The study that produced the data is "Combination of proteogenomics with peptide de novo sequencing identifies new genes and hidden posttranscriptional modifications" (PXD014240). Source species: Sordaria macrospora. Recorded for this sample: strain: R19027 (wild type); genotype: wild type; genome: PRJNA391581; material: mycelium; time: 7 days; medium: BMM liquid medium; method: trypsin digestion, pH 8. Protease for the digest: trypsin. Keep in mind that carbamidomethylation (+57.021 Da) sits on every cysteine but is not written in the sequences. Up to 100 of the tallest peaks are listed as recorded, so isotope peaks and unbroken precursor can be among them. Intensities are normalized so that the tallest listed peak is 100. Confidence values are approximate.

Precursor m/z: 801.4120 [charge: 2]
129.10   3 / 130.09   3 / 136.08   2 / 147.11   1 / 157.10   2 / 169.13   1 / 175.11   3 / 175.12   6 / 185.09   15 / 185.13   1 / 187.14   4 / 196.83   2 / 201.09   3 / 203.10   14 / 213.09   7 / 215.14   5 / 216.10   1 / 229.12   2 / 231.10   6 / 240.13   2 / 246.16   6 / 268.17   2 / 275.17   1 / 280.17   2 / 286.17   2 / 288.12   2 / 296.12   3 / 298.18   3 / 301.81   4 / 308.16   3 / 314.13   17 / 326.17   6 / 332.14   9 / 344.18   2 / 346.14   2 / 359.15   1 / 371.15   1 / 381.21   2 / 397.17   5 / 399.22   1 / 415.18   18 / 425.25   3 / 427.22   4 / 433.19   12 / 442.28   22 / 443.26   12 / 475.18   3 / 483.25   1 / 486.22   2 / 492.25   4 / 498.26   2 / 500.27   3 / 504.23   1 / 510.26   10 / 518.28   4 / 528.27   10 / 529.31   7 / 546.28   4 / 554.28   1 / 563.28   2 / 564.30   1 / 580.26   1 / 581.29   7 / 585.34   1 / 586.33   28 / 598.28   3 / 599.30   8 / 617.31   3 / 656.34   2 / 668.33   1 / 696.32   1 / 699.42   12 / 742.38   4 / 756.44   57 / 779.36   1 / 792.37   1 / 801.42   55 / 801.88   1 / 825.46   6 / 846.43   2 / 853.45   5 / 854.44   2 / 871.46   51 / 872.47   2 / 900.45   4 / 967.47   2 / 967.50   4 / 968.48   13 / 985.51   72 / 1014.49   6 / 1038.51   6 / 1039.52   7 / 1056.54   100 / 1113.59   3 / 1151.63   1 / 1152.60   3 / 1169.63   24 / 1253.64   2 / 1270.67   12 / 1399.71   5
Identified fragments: y1 = 175.12 | y2 = 246.16 | y4 = 442.28 | y5 = 529.31 | y6 = 586.33 | y7 = 699.42 | y8 = 756.44 | y9 = 871.46 | y10 = 985.51 | y11 = 1056.54 | y12 = 1169.63 | y13 = 1270.67 | y14 = 1399.71 | b2 = 203.10 | b3 = 332.14 | b4 = 433.19 | b5 = 546.28 | b6 = 617.31 | y4-NH3 = 425.25 | y9-H2O = 853.45 | y9-NH3 = 854.44 | y10-H2O = 967.50 | y10-NH3 = 968.48 | y11-NH3 = 1039.52 | y12-H2O = 1151.63 | y12-NH3 = 1152.60 | y13-NH3 = 1253.64 | b2-H2O = 185.09 | b3-H2O = 314.13 | b4-H2O = 415.18 | b5-H2O = 528.27 | b6-H2O = 599.30 | a2 = 175.11 | a5 = 518.28 | prec^2+ = 801.42 | LA internal = 185.13 | TL-CO internal = 187.14 | TE-H2O internal = 213.09 | TL internal = 215.14 | TE internal = 231.10 | PVA internal = 268.17 | TLA internal = 286.17 | ETL-H2O internal = 326.17 | ETL internal = 344.18
Peptide: TTETLANDGLGSPVAR - 99%
Mods: none | Molecular formula: C66H112N20O26 | Calculated mass: 1600.8057 Da | Error: +2.4 ppm | Intensity explained: 81% | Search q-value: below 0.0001 | From protein: Glycoside hydrolase family 125 protein (SMACR_07631, A0A8S8ZT88) | Measured neutral mass: 1600.809 Da | Order taken from the database: P13-V14